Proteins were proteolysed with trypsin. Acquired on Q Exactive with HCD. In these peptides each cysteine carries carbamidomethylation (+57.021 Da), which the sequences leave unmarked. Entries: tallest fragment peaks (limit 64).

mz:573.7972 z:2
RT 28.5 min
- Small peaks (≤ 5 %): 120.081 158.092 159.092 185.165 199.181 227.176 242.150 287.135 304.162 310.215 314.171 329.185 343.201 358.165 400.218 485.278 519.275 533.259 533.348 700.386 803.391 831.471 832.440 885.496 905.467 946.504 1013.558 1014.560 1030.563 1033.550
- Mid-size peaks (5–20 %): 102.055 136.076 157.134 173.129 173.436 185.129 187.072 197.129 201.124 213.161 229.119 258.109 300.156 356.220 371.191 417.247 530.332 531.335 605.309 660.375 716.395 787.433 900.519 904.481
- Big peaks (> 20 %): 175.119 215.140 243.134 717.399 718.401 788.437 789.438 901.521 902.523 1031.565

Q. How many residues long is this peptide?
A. 10 residues long.

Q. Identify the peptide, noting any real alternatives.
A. LEDALGMLER (firm, 99%)

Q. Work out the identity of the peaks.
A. 102.06 is imm E, 157.13 is AL-CO internal, 158.09 is y1-NH3, 175.12 is y1, 185.13 is AL internal, 187.07 is DA internal, 215.14 is a2, 242.15 is ALG internal, 243.13 is b2, 287.14 is y2-NH3, 300.16 is DAL internal, 304.16 is y2, 358.17 is b3, 400.22 is y3-NH3, 417.25 is y3, 605.31 is y5, 700.39 is y6-H2O, 718.40 is y6, 789.44 is y7

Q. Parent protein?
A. Pentatricopeptide repeat-containing protein At2g16880 (At2g16880, Q9ZVX5), residues 220 to 229; the same sequence is also encoded elsewhere (other genes: 2).

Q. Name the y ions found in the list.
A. y1, y2, y3, y5, y6 and y7.